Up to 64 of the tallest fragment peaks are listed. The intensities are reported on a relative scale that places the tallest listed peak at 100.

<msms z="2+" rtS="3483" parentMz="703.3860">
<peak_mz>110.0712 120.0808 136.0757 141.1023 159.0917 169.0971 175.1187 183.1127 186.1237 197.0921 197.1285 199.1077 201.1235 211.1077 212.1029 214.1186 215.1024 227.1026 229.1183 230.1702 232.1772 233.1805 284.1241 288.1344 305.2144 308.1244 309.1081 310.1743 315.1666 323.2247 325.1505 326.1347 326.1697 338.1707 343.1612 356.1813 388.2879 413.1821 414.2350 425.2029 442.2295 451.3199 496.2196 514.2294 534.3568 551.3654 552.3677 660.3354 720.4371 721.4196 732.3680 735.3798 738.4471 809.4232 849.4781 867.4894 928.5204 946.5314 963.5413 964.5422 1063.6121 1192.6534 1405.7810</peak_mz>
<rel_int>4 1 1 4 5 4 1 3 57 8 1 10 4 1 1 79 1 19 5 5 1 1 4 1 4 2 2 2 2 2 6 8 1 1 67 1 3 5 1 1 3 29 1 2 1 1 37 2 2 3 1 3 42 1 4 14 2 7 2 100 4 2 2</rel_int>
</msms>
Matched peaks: 451.3199: y1+ +K[+304.2071], 552.3677: y2+ +T, 738.4471: y3+ +W, 867.4894: y4+ +E, 964.5422: y5+ +P, 1063.6121: y6+ +V, 1192.6534: y7+ +E, 214.1186: b2+ +NV, 343.1612: b3+ +E, 442.2295: b4+ +V, 534.3568: y2-H2O+, 720.4371: y3-H2O+, 721.4196: y3-NH3+, 849.4781: y4-H2O+, 946.5314: y5-H2O+, 197.0921: b2-NH3+, 325.1505: b3-H2O+, 326.1347: b3-NH3+, 425.2029: b4-NH3+, 186.1237: a2+, 315.1666: a3+, 414.2350: a4+, 197.1285: internal VP, 199.1077: internal PE-CO, 201.1235: internal VE-CO, 211.1077: internal VE-H2O, 227.1026: internal PE, 229.1183: internal VE, 288.1344: internal WT, 326.1697: internal EVP, 413.1821: internal PEW, 514.2294: internal PEWT, 159.0917: Imm-W, 305.2144: whole tag
Ranking:
1. NVEVPEWTK[+304.2071] (confident, 99%)
Precursor mass error: +0.1 ppm; Explained intensity: 90%; Cleavages seen: 7 of 8; Source protein: AP-3 complex subunit beta (Ap3b2, A0ABK0LE23); Precursor neutral mass: 1404.757 Da

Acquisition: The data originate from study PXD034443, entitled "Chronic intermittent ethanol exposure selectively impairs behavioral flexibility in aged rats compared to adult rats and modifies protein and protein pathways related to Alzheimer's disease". The sample was prepared from Rattus norvegicus. The sample: material: hippocampus; time: young adult (8 weeks old at start); tmt mix: ethanol gavage and water gavage rats; fraction: 15. Digestion was done with trypsin. Measurements were performed with Q Exactive HF as the instrument.